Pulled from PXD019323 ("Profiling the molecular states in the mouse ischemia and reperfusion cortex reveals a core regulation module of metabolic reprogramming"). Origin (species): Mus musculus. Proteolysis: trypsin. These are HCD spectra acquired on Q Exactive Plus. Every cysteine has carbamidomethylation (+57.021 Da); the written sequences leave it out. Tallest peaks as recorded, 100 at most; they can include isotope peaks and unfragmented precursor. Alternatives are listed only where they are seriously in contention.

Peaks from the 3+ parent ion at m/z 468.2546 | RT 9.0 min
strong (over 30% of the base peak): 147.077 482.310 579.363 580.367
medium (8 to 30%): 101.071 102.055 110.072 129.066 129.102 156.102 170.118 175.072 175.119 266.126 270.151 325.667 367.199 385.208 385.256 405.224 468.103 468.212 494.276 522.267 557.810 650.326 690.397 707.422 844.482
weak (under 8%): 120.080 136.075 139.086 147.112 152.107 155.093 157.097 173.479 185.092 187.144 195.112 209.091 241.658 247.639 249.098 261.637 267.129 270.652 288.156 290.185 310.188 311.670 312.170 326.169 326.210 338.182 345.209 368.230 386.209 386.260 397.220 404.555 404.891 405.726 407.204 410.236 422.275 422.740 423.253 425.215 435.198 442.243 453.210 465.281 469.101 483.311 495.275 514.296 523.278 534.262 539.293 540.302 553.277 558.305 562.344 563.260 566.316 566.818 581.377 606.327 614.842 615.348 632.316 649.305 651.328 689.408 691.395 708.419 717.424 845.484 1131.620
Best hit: SSPSK(lac)HQPPPIR (prob. 90%)
Elemental formula: C61H99N19O19 | Theoretical neutral mass: 1401.7365 Da | Intensity explained: 63% | Bonds covered: 8 of 11 | Source protein: Dihydropyrimidinase-related protein 1 (Crmp1, P97427) | Position in protein: 521-532 | Species: Mus musculus | Measured neutral mass: 1401.742 Da | Residues whose order the peaks leave open: S4-K5, P10-I11
Annotated peaks: y1 at 175.119 | y3 at 385.256 | y4 at 482.310 | y4++ at 241.658 | y5 at 579.363 | y5++ at 290.185 | y6 at 707.422 | y7 at 844.482 | y7++ at 422.740 | y9 at 1131.620 | y9++ at 566.316 | y10++ at 614.842 | b2 at 175.072 | y3-NH3 at 368.230 | y4-NH3 at 465.281 | y6-NH3 at 690.397 | y9-NH3++ at 557.810 | y10-NH3++ at 606.327 | a2 at 147.077 | int(SP-CO) at 157.097 | int(SP) at 185.092 | int(PP) at 195.112 | int(HQ) at 266.126 | int(SK(lac)) at 288.156 | int(K(lac)H-CO) at 310.188 | int(K(lac)H) at 338.182 | int(PSK(lac)-H2O) at 367.199 | int(PSK(lac)) at 385.208 | int(SK(lac)H-H2O) at 407.204 | int(SK(lac)H) at 425.215 | int(PSK(lac)H) at 522.267 | int(SK(lac)HQ) at 553.277 | int(PSK(lac)HQ) at 650.326 | immonium Q at 101.071 | immonium H at 110.072 | int(HQ) isotope at 267.129 | int(PSK(lac)) isotope at 386.209 | y3 isotope at 386.260 | y4 isotope at 483.311 | y9++ isotope at 566.818 | y5 isotope at 580.367 | y10++ isotope at 615.348 | int(PSK(lac)HQ) isotope at 651.328 | y6-NH3 isotope at 691.395 | y6 isotope at 708.419 | y7 isotope at 845.484